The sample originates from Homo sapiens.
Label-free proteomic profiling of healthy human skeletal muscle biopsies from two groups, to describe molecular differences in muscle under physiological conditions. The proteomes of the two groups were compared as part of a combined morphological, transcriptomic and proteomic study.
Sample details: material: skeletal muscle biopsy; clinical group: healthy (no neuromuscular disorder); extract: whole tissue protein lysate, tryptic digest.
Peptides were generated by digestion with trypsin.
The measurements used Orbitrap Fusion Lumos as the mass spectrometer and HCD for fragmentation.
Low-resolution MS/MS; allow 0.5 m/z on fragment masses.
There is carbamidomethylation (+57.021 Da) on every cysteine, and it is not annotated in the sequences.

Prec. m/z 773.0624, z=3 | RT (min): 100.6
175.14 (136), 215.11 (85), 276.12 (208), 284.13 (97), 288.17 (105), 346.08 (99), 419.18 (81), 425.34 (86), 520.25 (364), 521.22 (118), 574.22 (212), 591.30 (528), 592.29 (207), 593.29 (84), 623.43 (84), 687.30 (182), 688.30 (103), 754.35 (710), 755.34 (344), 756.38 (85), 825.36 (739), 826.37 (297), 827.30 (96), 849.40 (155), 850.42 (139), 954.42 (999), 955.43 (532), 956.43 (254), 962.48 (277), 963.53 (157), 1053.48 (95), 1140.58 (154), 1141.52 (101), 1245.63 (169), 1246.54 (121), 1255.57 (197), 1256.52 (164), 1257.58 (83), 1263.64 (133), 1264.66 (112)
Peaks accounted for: 175.14 y1 +R | 288.17 y2 +L | 419.18 y3 +M | 591.30 y5 +AT | 754.35 y6 +Y | 825.36 y7 +A | 954.42 y8 +E | 1053.48 y9 +V | 1140.58 y10 +S | 1255.57 y11 +D | 276.12 b2 +FK | 849.40 b7 | 425.34 b7(2+) | 962.48 b8 +I | 1263.64 b11 +VDS | 574.22 y5-NH3 | 1245.63 b11-H2O | 623.43 b11-H2O(2+) | 520.25 y4 or b4 | 592.29 y5+i | 755.34 y6+i | 826.37 y7+i | 955.43 y8+i | 963.53 b8+i | 1141.52 y10+i | 1246.54 b11-H2O+i | 1256.52 y11+i | 1264.66 b11+i
Candidate: FKPFTVEIVDSVEAYATMLR isolated at M+1 (confidence 0.60)
Precursor neutral mass: 2316.165 Da (M+1 peak)